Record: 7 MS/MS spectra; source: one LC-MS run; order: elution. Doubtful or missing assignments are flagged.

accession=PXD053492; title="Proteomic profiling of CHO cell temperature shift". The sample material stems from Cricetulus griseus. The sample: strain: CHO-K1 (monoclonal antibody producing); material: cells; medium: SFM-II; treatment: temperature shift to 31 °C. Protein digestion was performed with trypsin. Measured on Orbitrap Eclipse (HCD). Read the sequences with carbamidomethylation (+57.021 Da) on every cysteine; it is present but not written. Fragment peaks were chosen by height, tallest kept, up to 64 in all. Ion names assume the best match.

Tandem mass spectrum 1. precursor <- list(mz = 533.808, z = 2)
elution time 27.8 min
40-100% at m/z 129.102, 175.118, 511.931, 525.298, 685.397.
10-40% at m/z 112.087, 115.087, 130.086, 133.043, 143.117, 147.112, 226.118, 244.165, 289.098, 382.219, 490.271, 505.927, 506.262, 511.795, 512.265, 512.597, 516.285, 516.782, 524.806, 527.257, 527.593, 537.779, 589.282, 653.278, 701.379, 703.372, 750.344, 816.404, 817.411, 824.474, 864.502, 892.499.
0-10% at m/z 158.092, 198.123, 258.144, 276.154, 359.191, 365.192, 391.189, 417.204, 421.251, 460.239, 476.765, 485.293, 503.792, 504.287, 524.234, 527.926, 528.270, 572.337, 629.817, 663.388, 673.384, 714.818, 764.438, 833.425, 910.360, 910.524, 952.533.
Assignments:
- y1 +R, 175.12
- y6, 685.40
- y7++ +R, 421.25
- b2 +PQ, 226.12
- b3 +R, 382.22
- b6 +PIA, 663.39
- b7 +T, 764.44
- b8 +Q, 892.50
- y1-NH3, 158.09
- y7-NH3, 824.47
- y8-NH3, 952.53
- y8-NH3++, 476.77
- b3-NH3, 365.19
- a2, 198.12
- a8, 864.50
- parent-H2O++, 524.81
- parent-NH3++, 525.30
- immonium R-NH3, 112.09
Plausible peptides: {"PQRPIATQR": "98%"}

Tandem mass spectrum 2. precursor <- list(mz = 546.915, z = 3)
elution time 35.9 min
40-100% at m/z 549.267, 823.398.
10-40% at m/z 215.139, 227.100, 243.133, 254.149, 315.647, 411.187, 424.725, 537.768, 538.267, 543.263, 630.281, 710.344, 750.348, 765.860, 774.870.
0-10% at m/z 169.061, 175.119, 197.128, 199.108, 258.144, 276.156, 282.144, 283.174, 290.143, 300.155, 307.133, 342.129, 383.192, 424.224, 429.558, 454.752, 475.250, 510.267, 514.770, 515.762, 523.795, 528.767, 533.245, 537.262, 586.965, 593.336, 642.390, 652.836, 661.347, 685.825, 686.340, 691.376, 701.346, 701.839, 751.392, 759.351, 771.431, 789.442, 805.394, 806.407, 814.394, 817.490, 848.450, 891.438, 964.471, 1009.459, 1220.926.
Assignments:
- y1 +R, 175.12
- y2 +D, 290.14
- y5 +PQD, 630.28
- y5++, 315.65
- b5, 593.34
- b9, 1009.46
- y5-NH3++, 307.13
Plausible peptides: {"PREPLEDGDPQDDR": "45%"}

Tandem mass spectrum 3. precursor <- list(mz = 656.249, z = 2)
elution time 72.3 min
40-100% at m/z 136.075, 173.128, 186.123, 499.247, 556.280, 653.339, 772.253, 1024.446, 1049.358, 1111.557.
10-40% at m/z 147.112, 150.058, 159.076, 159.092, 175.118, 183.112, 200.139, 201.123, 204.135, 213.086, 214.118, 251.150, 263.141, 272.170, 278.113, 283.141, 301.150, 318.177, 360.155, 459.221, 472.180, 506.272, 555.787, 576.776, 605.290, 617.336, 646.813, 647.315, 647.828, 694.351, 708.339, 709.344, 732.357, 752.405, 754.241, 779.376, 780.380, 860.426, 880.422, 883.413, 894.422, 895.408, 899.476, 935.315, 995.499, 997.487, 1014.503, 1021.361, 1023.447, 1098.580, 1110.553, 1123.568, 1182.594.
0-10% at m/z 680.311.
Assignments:
- y1 +M, 150.06
- y2 +I, 263.14
- b7, 772.25
- b8 +Y, 935.32
- b9 +N, 1049.36
- y3-NH3, 360.16
- b7-H2O, 754.24
- a9, 1021.36
- immonium Y, 136.08
Plausible peptides: {"DMHGDSEYNIM": "80%"}

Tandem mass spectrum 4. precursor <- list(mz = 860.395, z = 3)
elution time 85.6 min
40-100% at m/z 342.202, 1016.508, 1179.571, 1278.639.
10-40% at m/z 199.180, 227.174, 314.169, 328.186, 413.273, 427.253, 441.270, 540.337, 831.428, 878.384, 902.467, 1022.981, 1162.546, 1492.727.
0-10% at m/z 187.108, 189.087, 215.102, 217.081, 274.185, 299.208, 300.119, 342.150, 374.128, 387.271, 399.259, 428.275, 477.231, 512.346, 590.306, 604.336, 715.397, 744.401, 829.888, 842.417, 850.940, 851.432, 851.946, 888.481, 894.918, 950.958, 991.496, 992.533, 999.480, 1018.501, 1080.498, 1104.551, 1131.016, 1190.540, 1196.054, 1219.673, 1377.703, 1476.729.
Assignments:
- y8, 878.38
- y10 +LI, 1104.55
- y15++, 829.89
- y17++ +LE, 950.96
- y19++ +GS, 1022.98
- y20++ +D, 1080.50
- y21++ +T, 1131.02
- b2 +TS, 189.09
- b3-H2O, 300.12
Plausible peptides: {"TSETDGSLECVGTHLIPAEMSSEK as its M+1 isotope": "90%"}

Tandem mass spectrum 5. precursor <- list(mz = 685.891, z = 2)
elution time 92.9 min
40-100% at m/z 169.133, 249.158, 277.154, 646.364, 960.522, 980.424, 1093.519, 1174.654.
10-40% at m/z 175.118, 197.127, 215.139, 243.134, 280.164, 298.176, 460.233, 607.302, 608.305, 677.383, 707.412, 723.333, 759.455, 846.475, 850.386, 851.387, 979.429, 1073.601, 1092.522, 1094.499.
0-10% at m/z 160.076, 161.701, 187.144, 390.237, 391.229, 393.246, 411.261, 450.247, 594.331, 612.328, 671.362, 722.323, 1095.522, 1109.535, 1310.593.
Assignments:
- y1 +R, 175.12
- y3 +FQ, 450.25
- y5 +PV, 646.36
- y6 +I, 759.46
- y7 +S, 846.48
- y8 +N, 960.52
- y9 +L, 1073.60
- y10 +T, 1174.65
- b2 +PV, 197.13
- b3 +T, 298.18
- b4 +L, 411.26
- b6 +NS, 612.33
- b3-H2O, 280.16
- b4-H2O, 393.25
- b6-H2O, 594.33
- b7-H2O, 707.41
- a2, 169.13
- parent-NH3++, 677.38
- int TL-CO, 187.14
- int TL, 215.14
Plausible peptides: {"PVTLNSIPVFQR": "99%"}

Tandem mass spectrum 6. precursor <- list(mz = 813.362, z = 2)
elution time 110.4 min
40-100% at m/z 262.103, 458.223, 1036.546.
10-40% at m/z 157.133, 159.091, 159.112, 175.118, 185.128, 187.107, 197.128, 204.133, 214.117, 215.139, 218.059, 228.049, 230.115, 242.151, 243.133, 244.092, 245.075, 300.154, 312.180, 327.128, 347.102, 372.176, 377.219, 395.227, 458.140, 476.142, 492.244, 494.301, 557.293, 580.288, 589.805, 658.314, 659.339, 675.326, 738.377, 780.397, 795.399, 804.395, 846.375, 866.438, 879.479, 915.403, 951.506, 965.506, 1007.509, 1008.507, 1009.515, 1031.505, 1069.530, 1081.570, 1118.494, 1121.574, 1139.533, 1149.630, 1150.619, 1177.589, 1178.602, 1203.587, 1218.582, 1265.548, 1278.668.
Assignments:
- y2 +NE, 262.10
- b7, 846.38
- b10 +SQG, 1118.49
- b11 +F, 1265.55
- y2-H2O, 244.09
- y2-NH3, 245.08
- b8-H2O, 915.40
- immonium W, 159.09
Plausible peptides: {"APDVWNYSQGFVNE": "80%"}

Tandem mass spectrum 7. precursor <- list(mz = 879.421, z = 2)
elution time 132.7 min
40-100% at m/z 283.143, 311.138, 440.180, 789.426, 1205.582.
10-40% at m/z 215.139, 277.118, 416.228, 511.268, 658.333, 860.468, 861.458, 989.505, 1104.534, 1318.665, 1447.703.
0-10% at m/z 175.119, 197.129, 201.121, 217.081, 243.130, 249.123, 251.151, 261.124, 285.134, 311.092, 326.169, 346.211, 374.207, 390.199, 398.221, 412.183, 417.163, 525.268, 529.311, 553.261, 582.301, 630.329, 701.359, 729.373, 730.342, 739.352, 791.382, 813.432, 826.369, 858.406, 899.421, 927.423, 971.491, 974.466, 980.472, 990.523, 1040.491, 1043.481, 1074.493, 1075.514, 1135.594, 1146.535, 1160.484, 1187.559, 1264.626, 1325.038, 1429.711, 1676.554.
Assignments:
- y3 +HFL, 416.23
- y4 +I, 529.31
- y6 +PY, 789.43
- y7 +A, 860.47
- y8 +E, 989.51
- y9 +D, 1104.53
- y10 +T, 1205.58
- y11 +I, 1318.67
- y12 +E, 1447.70
- b2 +YF, 311.14
- b3 +E, 440.18
- b4 +I, 553.26
- y8-H2O, 971.49
- y10-H2O, 1187.56
- a2, 283.14
- a3, 412.18
- a4, 525.27
- int IT-H2O, 197.13
- int IT, 215.14
- int TD, 217.08
- int FE-CO, 249.12
- int IH, 251.15
- int PY, 261.12
- int FE, 277.12
- int HF, 285.13
- int PYI, 374.21
- int FEI, 390.20
- int TDEA, 417.16
- int PYIH, 511.27
- int PYIHF, 658.33
Plausible peptides: {"YFEITDEAPYIHFL": "99%"}